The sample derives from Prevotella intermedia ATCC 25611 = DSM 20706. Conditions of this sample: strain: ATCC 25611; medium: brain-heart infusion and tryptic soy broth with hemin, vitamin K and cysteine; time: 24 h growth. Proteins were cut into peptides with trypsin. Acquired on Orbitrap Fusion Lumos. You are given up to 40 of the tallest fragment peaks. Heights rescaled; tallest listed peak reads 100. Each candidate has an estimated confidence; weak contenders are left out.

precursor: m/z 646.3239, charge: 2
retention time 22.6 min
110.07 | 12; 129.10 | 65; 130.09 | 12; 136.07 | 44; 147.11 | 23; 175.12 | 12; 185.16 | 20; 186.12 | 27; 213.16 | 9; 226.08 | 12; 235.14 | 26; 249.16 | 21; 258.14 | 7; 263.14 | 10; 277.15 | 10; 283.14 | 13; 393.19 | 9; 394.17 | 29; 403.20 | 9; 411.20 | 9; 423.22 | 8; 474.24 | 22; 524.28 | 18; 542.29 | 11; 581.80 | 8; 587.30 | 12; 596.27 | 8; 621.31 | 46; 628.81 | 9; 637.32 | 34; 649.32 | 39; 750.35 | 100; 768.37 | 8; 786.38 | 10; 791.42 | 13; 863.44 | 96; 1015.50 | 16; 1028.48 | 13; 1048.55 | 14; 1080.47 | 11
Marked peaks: y1 at 175.12; int. GK at 186.12; b2-H2O at 226.08; b5-NH3²⁺ at 263.14; y3 at 403.20; b4-H2O at 411.20; y4 at 474.24; b5-H2O at 524.28; b5 at 542.29; y10²⁺ at 581.80; y5 at 621.31; prec-H2O²⁺ at 637.32; y6 at 750.35; y7 at 863.44; y9 at 1048.55
Possible identities: {"ENGKIEFANNR": "99%"}
Modifications: none
Theoretical neutral mass: 1290.6317 Da
Mass error: +1.2 ppm
Bond coverage: 8 of 10
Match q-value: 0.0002
Termini: one end was not made by the enzyme